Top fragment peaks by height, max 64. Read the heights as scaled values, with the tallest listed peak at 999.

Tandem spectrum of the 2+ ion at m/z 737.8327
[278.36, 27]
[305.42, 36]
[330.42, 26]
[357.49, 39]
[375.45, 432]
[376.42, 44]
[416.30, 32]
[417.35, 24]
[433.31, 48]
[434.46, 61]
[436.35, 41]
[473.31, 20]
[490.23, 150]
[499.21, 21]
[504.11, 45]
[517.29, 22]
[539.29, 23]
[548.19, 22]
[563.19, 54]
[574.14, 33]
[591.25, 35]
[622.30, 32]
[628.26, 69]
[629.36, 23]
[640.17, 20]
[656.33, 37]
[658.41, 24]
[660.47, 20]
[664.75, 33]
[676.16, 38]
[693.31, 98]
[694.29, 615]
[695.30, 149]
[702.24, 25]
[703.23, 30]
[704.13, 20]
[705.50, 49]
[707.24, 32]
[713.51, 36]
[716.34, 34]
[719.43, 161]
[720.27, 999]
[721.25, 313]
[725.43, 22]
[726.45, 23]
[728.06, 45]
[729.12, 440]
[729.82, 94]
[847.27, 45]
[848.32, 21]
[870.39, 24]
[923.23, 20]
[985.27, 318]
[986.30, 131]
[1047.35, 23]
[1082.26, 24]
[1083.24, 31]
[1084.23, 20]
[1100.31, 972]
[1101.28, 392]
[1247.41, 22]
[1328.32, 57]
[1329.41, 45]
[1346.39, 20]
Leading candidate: AREAAENQDDPMK
Confidence: confident, 99%
Formula: C58H95N19O24S
Error: -0.6 ppm
Intensity explained: 48%
Cleavages seen: 8 of 12
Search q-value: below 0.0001
From protein: 60S ribosomal protein L13 (BEMITA_LOCUS9906, A0A9P0F7L6)
Taxon: Bemisia tabaci
Matched peaks:
[278.36, 27] = unknown
[305.42, 36] = unknown
[330.42, 26] = unknown
[357.49, 39] = unknown
[375.45, 432] = y3
[376.42, 44] = y3 iso1
[416.30, 32] = unknown
[417.35, 24] = unknown
[433.31, 48] = unknown
[434.46, 61] = unknown
[436.35, 41] = unknown
[473.31, 20] = unknown
[490.23, 150] = y4
[499.21, 21] = b5
[504.11, 45] = unknown
[517.29, 22] = unknown
[539.29, 23] = unknown
[548.19, 22] = unknown
[563.19, 54] = unknown
[574.14, 33] = unknown
[591.25, 35] = unknown
[622.30, 32] = unknown
[628.26, 69] = b6
[629.36, 23] = b6 iso1
[640.17, 20] = unknown
[656.33, 37] = unknown
[658.41, 24] = unknown
[660.47, 20] = unknown
[664.75, 33] = unknown
[676.16, 38] = unknown
[693.31, 98] = y12-H2O 2+
[694.29, 615] = unknown
[695.30, 149] = unknown
[702.24, 25] = y12 2+
[703.23, 30] = unknown
[704.13, 20] = unknown
[705.50, 49] = unknown
[707.24, 32] = unknown
[713.51, 36] = unknown
[716.34, 34] = unknown
[719.43, 161] = unknown
[720.27, 999] = unknown
[721.25, 313] = unknown
[725.43, 22] = unknown
[726.45, 23] = unknown
[728.06, 45] = unknown
[729.12, 440] = precursor-H2O 2+
[729.82, 94] = unknown
[847.27, 45] = y7
[848.32, 21] = y7 iso1
[870.39, 24] = b8
[923.23, 20] = unknown
[985.27, 318] = b9
[986.30, 131] = b9 iso1
[1047.35, 23] = y9
[1082.26, 24] = b10-H2O
[1083.24, 31] = b10-NH3
[1084.23, 20] = b10-NH3 iso1
[1100.31, 972] = b10
[1101.28, 392] = b10 iso1
[1247.41, 22] = y11
[1328.32, 57] = unknown
[1329.41, 45] = unknown
[1346.39, 20] = unknown

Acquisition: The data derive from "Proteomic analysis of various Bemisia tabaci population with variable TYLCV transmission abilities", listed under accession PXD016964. Sample organism: Bemisia tabaci. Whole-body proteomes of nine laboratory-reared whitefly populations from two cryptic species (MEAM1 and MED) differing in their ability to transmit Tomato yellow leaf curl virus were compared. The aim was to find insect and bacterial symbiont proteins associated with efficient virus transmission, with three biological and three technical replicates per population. For digestion, trypsin was used. The data come from LTQ Orbitrap Velos. Fragment m/z values are accurate only to about 0.5.